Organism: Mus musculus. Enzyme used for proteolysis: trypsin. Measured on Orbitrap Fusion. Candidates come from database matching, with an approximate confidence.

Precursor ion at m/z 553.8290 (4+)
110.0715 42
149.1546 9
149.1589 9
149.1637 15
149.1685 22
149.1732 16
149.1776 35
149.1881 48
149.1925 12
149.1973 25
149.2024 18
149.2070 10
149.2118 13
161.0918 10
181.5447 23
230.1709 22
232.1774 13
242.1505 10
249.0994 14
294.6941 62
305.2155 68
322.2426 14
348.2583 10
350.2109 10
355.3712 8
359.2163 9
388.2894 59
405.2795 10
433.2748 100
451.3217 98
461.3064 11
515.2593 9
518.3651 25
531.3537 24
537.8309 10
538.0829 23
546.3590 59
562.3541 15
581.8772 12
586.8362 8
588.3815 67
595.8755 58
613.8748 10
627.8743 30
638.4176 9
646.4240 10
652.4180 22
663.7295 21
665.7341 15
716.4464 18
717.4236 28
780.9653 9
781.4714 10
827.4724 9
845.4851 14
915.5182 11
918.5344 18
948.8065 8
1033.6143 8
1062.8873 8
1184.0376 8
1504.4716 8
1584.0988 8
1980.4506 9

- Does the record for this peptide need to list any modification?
  Yes - a TMTpro tag on the N-terminus, oxidation on M3, a TMTpro tag on K4 and a TMTpro tag on K10.

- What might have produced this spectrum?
  - [TMTpro]-QIM[Oxidation]K[TMTpro]EIQEHK[TMTpro], almost certain, 99%

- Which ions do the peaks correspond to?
  451.3217: y1, 588.3815: y2, 294.6941: y2(2+), 717.4236: y3, 359.2163: y3(2+), 845.4851: y4, 433.2748: b1, 546.3590: b2, 627.8743: b5(2+), 350.2109: y3-H2O(2+), 827.4724: y4-H2O, 405.2795: a1, 518.3651: a2, 537.8309: precursor-CH4SO(4+), 110.0715: imm(H), 305.2155: intact tag, 538.0829: precursor-CH4SO(4+) isotope

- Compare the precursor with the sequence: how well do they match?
  Referenced to the computed m/z of 553.8290, the error is +0.1 ppm.

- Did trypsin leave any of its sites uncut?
  1, after K4.